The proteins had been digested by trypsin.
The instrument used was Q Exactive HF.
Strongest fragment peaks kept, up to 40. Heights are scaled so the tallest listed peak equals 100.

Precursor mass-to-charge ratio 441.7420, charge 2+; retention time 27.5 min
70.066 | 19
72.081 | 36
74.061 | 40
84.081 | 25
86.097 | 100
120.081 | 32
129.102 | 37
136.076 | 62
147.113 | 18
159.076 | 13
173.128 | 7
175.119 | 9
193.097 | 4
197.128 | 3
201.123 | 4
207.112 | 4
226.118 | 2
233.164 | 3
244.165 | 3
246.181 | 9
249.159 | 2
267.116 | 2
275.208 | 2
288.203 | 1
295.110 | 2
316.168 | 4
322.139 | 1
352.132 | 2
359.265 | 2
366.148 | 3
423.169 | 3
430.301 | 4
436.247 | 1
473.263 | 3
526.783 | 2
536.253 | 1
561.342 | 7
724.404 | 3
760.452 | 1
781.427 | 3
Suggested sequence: TGYMAIVK (confidence 99%)
Modified residues: none; Error: +1.6 ppm; Intensity explained: 78%; Order not shown by the fragments: none
Fragment matches: 72.08: immonium V; 74.06: a1; 84.08: immonium K-NH3; 86.10: immonium L/I; 129.10: y1-H2O; 136.08: immonium Y; 147.11: y1; 159.08: b2; 246.18: y2; 267.12: int. YM-CO; 295.11: int. YM; 316.17: int. MAI; 322.14: b3; 352.13: int. GYM; 359.27: y3; 366.15: int. YMA; 423.17: int. GYMA; 430.30: y4; 561.34: y5; 724.40: y6; 781.43: y7